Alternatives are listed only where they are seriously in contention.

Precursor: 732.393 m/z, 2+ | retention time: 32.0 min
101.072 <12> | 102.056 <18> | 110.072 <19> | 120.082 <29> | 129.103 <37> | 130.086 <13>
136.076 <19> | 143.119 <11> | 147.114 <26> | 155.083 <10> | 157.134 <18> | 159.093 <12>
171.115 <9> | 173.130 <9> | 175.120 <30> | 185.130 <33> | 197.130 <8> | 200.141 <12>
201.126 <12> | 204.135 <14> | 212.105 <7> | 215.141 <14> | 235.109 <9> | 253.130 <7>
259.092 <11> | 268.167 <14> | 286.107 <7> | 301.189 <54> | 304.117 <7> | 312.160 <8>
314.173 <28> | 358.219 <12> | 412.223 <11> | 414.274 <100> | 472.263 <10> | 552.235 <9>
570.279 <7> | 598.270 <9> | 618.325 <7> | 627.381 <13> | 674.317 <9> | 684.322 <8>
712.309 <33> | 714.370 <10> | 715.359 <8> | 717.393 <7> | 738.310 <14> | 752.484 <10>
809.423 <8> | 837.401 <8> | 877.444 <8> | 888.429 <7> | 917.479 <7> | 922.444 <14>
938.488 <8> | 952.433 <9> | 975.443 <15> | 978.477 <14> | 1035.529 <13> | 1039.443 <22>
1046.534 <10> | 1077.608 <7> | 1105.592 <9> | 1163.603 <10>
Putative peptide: [-17.0265]-QTFTHNPLLQPGK
How sure: high
Competing matches: -
Modifications: cyclisation to pyroglutamate on the N-terminus | Monoisotopic mass: 1462.7569 Da | Matched intensity: 31% | Bond coverage: 7 of 12 | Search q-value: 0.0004 | Organism: Homo sapiens | Order not shown by the fragments: Q1-H5, P7-L8
Peak identities: [(301.189, "y3"), (129.103, "y1-H2O"), (712.309, "b6"), (120.082, "imm F"), (147.114, "y1"), (110.072, "imm H"), (204.135, "y2"), (922.444, "b8"), (130.086, "y1-NH3"), (1035.529, "b9"), (101.072, "imm Q"), (412.223, "y4-NH3"), (1163.603, "b10"), (598.270, "b5")]

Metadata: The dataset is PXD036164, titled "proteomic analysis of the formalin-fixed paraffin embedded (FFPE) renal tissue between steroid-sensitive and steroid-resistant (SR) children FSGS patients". Sample: Homo sapiens. Sample conditions: material: kidney biopsy, formalin-fixed paraffin-embedded; clinical group: focal segmental glomerulosclerosis (children). The sample was digested using trypsin. Recorded with HCD fragmentation (instrument: Q Exactive HF).